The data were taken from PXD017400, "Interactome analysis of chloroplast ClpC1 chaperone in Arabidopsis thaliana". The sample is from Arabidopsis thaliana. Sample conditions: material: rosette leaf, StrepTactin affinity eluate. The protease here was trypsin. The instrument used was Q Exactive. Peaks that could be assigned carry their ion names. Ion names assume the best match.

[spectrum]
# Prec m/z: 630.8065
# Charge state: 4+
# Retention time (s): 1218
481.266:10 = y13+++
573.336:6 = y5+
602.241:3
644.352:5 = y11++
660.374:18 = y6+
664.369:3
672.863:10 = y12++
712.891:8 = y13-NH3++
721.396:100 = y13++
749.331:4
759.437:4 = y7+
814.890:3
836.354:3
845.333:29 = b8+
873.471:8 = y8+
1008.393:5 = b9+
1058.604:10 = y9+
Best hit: DQKGGDEDYAPGTQK(cam)NVSGEVIR
Reliability: low
Other possibilities: none
Measured neutral mass: 2519.197 Da